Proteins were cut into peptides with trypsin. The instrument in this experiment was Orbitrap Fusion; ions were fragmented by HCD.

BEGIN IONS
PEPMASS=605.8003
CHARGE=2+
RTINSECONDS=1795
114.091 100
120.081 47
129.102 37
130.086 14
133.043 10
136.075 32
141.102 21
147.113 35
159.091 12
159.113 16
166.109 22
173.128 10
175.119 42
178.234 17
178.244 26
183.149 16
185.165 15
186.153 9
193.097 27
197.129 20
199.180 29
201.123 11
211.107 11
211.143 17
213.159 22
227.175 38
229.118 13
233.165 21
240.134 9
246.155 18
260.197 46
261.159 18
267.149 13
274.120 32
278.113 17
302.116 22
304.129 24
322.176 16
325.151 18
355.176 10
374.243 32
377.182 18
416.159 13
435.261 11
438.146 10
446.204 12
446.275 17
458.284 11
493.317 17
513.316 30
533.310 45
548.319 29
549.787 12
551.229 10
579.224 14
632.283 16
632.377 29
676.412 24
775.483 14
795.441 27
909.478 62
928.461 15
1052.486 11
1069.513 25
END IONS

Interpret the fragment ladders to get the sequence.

The precursor ion (m/z 605.8003, charge 2+) has a neutral mass of 1209.586 Da.

We read the y series from the C-terminus, starting from water plus a proton (19.018):
y1 147.113: +128.095 = K
y2 260.197: +113.084 = L/I
y3 446.275: +186.078 = W
y4 533.310: +87.035 = S
y5 632.377: +99.067 = V
y6 795.441: +163.064 = Y
y7 909.478: +114.037 = N
y8 1069.513: +160.035 = C(+57.02)
Remainder from the last y ion to MH+: 141.08 = V with the terminal +42.01

Beginning at a proton (1.007), read the b ions from the N-terminus:
b2 302.116: +301.109 = maybe D + W; order not shown
b3 416.159: +114.043 = N
b4 579.224: +163.065 = Y

[Acetyl]-VC[Carbamidomethyl]NYVSWIK, calculated mass 1209.585 Da, is the peptide that was matched. The masses do not tell L from I, so that choice is not read from the ladders.

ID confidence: high
Peak assignments: [(114.091, "a1"), (129.102, "y1-18"), (130.086, "y1-17"), (133.043, "immonium C(cam)"), (136.075, "immonium Y"), (147.113, "y1"), (159.091, "immonium W"), (260.197, "y2"), (274.120, "a2"), (302.116, "b2"), (377.182, "internal NYV"), (416.159, "b3"), (438.146, "internal C[Carbamidomethyl]NY"), (446.275, "y3"), (533.310, "y4"), (551.229, "a4"), (579.224, "b4"), (632.377, "y5"), (795.441, "y6"), (909.478, "y7"), (1052.486, "y8-17"), (1069.513, "y8")]